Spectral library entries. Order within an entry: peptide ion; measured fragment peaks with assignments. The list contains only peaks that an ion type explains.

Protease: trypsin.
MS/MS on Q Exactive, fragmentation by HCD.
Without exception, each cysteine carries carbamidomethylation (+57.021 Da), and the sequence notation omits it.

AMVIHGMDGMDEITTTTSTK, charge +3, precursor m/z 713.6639
- [147.113,9] = y1
- [175.090,17] = a2
- [175.107,5] = int TT-CO
- [185.092,8] = int TT-H2O
- [187.144,3] = int IT-CO
- [195.087,4] = int HG
- [197.128,5] = int IT-H2O
- [203.085,17] = b2
- [203.102,6] = int TT
- [215.139,8] = int IT
- [217.081,7] = int DE-CO
- [245.076,22] = int DE
- [247.074,4] = int MD
- [248.160,11] = y2
- [251.150,4] = int IH
- [302.153,11] = b3
- [304.096,5] = int GMD
- [335.192,19] = y3
- [350.218,4] = int VIH
- [436.240,18] = y4
- [441.155,6] = int HGMD
- [524.301,6] = a5
- [537.287,24] = y5
- [552.296,14] = b5
- [579.740,6] = b11++
- [609.317,7] = b6
- [620.325,4] = y6-H2O
- [638.335,38] = y6
- [721.372,8] = y7-H2O
- [739.382,100] = y7
- [852.466,27] = y8
- [855.383,10] = b8
- [912.405,22] = b9
- [981.509,8] = y9
- [1015.452,4] = a10
- [1043.445,11] = b10
- [1096.536,11] = y10
- [1158.473,23] = b11
- [1259.519,4] = a12
- [1260.524,4] = a12 M+1
- [1287.515,33] = b12
ID confidence: 99%

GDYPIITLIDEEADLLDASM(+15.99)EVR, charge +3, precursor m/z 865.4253
- [274.187,22] = y2
- [312.119,10] = int EEA-H2O
- [316.113,13] = int EAD
- [324.227,16] = int PII
- [330.129,9] = int EEA
- [336.118,14] = b3
- [342.201,6] = int LID
- [403.229,16] = y3
- [405.177,5] = a4
- [425.275,9] = int PIIT
- [433.171,14] = b4
- [445.157,5] = int DEEA
- [486.267,4] = y4-CH4SO
- [518.262,5] = a5
- [546.255,12] = b5
- [550.265,13] = y4
- [573.299,28] = y5-CH4SO
- [631.343,9] = a6
- [637.296,27] = y5
- [644.336,34] = y6-CH4SO
- [659.339,12] = b6
- [708.334,45] = y6
- [759.362,55] = y7-CH4SO
- [823.361,100] = y7
- [872.444,34] = y8-CH4SO
- [936.446,52] = y8
- [985.534,5] = y9-CH4SO
- [1049.527,17] = y9
- [1101.571,5] = b10
- [1164.549,12] = y10
- [1300.641,7] = y12-CH4SO
- [1364.637,5] = y12
ID confidence: 98%

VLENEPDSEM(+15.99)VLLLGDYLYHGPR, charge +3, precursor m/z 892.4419
- [185.165,67] = a2
- [213.087,9] = int PD
- [213.160,41] = b2
- [215.139,7] = int LE-CO
- [216.098,8] = int EN-CO
- [226.082,24] = int EN-H2O
- [243.134,12] = int LE
- [244.092,28] = int EN
- [272.172,9] = y2
- [300.119,9] = int PDS
- [329.193,28] = y3
- [342.202,10] = b3
- [355.125,11] = int ENE-H2O
- [357.177,5] = int LEN
- [360.195,7] = int M(+15.99)VL
- [364.117,5] = int SEM(+15.99)
- [373.135,13] = int ENE
- [429.161,12] = int EPDS
- [453.235,6] = y7++
- [456.246,8] = b4
- [466.252,21] = y4
- [486.221,9] = int LENE
- [539.258,6] = y9++
- [576.198,19] = int PDSEM(+15.99)
- [585.287,17] = b5
- [629.315,20] = y5
- [675.264,20] = int PDSEM(+15.99)V
- [742.401,10] = y6
- [905.463,33] = y7
- [939.974,5] = y16++
- [940.474,9] = y16++ M+1
- [1014.017,10] = y18-CH4SO++
- [1020.492,16] = y8
- [1046.015,35] = y18++
- [1077.511,100] = y9
- [1160.476,8] = b10
- [1190.595,65] = y10
- [1259.551,6] = b11
- [1303.681,56] = y11
- [1416.764,37] = y12
- [1417.766,37] = y12 M+1
- [1515.837,10] = y13
- [1516.849,10] = y13 M+1
- [1598.862,5] = y14-CH4SO
ID confidence: 99%